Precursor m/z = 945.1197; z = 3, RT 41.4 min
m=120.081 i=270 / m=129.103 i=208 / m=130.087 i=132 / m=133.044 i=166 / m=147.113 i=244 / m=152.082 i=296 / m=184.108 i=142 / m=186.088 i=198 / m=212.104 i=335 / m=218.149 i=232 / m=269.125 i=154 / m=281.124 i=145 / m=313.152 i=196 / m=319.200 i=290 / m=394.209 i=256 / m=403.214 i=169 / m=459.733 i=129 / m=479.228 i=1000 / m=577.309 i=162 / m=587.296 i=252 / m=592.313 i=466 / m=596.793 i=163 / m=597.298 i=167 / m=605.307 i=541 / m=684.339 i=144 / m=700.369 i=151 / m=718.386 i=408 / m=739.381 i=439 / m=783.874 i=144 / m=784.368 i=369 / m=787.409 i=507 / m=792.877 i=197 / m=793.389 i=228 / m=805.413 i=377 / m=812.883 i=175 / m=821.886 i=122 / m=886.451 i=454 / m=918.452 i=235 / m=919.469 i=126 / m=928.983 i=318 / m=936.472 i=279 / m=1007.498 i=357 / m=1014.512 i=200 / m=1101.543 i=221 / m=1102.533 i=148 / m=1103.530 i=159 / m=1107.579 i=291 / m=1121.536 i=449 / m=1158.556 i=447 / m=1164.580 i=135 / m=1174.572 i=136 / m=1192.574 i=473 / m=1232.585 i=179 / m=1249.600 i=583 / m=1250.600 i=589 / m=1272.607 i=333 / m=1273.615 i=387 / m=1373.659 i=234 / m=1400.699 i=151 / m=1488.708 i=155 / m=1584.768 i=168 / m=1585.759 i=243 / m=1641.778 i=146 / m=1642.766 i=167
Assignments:
147.113	y1+
218.149	y2+
319.200	y3+
479.228	y4+
592.313	y5+
739.381	y6+
886.451	y7+
1014.512	y8+
1101.543	y9+
1158.556	y10+
1272.607	y11+
1373.659	y12+
1584.768	y14+
792.877	y14++
1641.778	y15+
281.124	b2+
605.307	b6+
718.386	b7+
805.413	b8+
403.214	b8++
936.472	b9+
1007.498	b10+
1121.536	b11+
1192.574	b12+
596.793	b12++
1249.600	b13+
129.103	y1-H2O+
130.087	y1-NH3+
783.874	y14-H2O++
784.368	y14-NH3++
812.883	y15-NH3++
587.296	b6-H2O+
700.369	b7-H2O+
787.409	b8-H2O+
394.209	b8-H2O++
918.452	b9-H2O+
459.733	b9-H2O++
1103.530	b11-H2O+
1174.572	b12-H2O+
1232.585	b13-NH3+
152.082	a1+
577.309	a6+
1164.580	a12+
184.108	internal PN-CO
186.088	internal AN
212.104	internal PN
269.125	internal GPN
313.152	internal PNT
120.081	Imm-F
133.044	Imm-C(cam)
597.298	b12++ isotope
1250.600	b13+ isotope
1273.615	y11+ isotope
1585.759	y14+ isotope
Top candidate: (+42.01)-HTGPGILSMANAGPNTNGSQFFIC(+57.02)TAK
ID confidence: more likely than not
Precursor neutral mass: 2832.337 Da

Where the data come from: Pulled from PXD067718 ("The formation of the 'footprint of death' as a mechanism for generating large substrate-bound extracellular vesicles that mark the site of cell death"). Organism of origin: Homo sapiens. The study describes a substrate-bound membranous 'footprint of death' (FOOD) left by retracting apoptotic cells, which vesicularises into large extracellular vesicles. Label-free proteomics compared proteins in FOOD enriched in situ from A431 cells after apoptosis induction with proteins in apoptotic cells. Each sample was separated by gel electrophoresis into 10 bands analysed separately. Proteolysis: trypsin. Instrument: Orbitrap Eclipse; fragmentation: HCD.